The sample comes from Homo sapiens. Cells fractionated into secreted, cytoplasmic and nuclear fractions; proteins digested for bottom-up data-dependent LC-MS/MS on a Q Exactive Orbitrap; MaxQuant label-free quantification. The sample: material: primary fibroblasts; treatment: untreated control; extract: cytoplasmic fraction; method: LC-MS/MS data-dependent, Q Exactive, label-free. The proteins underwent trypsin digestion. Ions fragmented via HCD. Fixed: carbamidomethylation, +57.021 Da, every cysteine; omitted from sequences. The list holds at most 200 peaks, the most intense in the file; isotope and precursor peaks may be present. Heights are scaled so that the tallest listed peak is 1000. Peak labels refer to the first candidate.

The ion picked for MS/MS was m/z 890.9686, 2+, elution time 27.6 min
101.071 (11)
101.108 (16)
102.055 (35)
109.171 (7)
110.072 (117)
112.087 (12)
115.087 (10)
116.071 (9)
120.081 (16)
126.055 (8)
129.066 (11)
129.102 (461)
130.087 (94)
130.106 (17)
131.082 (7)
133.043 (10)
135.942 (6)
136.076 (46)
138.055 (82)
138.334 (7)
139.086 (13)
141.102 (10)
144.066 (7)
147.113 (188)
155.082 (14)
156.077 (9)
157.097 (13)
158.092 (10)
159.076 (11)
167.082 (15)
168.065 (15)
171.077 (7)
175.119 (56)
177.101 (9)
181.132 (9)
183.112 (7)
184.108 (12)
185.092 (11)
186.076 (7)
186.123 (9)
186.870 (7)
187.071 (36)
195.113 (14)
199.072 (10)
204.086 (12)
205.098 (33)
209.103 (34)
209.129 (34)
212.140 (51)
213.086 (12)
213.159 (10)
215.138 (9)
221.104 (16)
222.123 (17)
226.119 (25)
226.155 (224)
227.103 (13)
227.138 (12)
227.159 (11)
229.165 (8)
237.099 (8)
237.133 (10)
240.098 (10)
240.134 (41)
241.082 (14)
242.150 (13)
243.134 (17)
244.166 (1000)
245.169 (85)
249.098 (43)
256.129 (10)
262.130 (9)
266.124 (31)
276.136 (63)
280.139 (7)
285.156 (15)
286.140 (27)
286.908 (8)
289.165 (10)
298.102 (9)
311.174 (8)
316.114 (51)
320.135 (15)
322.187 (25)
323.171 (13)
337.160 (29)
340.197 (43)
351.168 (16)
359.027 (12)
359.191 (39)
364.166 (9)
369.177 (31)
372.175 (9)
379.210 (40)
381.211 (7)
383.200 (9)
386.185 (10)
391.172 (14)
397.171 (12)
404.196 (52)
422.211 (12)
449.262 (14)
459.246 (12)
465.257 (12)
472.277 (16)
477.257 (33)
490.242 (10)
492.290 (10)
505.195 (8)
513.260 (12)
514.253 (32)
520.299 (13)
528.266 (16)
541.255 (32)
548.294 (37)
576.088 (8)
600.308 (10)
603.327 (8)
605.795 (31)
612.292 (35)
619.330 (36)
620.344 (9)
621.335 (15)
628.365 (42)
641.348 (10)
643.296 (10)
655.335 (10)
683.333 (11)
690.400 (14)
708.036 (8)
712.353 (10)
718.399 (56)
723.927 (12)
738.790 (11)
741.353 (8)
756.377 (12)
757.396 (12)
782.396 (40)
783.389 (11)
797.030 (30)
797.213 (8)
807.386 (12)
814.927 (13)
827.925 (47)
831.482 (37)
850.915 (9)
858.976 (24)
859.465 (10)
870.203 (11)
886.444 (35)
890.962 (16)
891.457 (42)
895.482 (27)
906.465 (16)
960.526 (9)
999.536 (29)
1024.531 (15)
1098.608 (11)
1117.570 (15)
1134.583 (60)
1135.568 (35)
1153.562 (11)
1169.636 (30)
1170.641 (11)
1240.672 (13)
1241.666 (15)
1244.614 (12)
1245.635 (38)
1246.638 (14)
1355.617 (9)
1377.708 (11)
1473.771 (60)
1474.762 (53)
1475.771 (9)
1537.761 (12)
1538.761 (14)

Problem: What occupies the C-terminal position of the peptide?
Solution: Lysine, i.e. K.

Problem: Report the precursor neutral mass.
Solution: Result 1779.923 Da; calc: (m/z − 1.00728) × 2.

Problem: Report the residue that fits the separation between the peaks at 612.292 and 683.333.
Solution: The step is 71.041; alanine (A) has residue mass 71.037 and matches it.

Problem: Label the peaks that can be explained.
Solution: 147.113 y1; 244.166 y2; 359.191 y3; 472.277 y4; 628.365 y6; 757.396 y7; 886.444 y8; 999.536 y9; 1098.608 y10; 1169.636 y11; 1240.672 y12; 276.136 b2; 404.196 b3; 541.255 b4; 612.292 b5; 683.333 b6; 782.396 b7; 895.482 b8; 1024.531 b9; 1153.562 b10; 605.795 b11^2; 655.335 b12^2; 1537.761 b14; 129.102 y1-H2O; 130.087 y1-NH3; 226.155 y2-H2O; 227.138 y2-NH3; 212.140 b2-CH4SO; 340.197 b3-CH4SO; 386.185 b3-H2O; 477.257 b4-CH4SO; 548.294 b5-CH4SO; 619.330 b6-CH4SO; 718.399 b7-CH4SO; 831.482 b8-CH4SO; 960.526 b9-CH4SO; 1135.568 b10-H2O; 1473.771 b14-CH4SO; 513.260 a4; 890.962 prec^2; 157.097 GV internal; 159.076 EG-CO internal; 185.092 DP-CO internal; 187.071 EG internal; 209.103 HA internal; 213.086 DP internal; 213.159 VL internal; 215.138 LE-CO internal; 242.150 AAV internal; 243.134 LE internal; 266.124 QH internal; 280.139 HAA internal; 286.140 EGV internal; 298.102 EEG-H2O internal; 316.114 EEG internal; 337.160 QHA internal; 372.175 LEE internal; 379.210 HAAV internal; 465.257 KQHA internal; 101.071 Q immonium; 101.108 K immonium; 102.055 E immonium; 110.072 H immonium; 130.106 y1-H2O iso1; 227.159 y2-H2O iso1; 245.169 y2 iso1; 1170.641 y11 iso1; 1241.666 y12 iso1; 1474.762 b14-CH4SO iso1; 1475.771 b14-CH4SO iso2; 1538.761 b14 iso1

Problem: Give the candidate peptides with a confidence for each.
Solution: M(ox)KQHAAVLEEGVLDPK (confidence 99%)

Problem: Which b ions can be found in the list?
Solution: b2, b3, b4, b5, b6, b7, b8, b9, b10, b11, b12 and b14.